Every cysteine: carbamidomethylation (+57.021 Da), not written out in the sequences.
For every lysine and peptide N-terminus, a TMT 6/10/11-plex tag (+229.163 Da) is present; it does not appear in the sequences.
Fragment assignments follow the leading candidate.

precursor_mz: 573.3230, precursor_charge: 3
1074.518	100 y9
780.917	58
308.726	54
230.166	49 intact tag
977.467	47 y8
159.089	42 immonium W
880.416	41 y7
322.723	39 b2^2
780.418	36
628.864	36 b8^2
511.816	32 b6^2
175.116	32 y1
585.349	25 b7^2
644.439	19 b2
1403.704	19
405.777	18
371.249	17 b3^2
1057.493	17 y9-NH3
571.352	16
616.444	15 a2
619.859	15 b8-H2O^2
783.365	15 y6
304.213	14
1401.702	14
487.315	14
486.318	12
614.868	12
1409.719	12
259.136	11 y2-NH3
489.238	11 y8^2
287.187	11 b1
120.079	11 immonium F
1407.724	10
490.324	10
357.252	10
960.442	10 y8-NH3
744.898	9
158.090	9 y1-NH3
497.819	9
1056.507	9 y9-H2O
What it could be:
- GKPPPSFSWTR - 99%
Molecular formula: C75[13C]8H126N18[15N]2O19
Precursor error: -14.3 ppm
Observed mass: 1716.947 Da

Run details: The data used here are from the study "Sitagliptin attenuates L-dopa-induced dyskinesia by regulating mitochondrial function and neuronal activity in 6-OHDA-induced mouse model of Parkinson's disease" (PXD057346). Source species: Mus musculus. Recorded for this sample: run type: fraction series; material: striatum; mixed conditions: vehicle + L-dopa and sitagliptin + L-dopa; fraction: fraction 01. The enzyme used for digestion was trypsin. Acquisition: HCD on Orbitrap Exploris 240.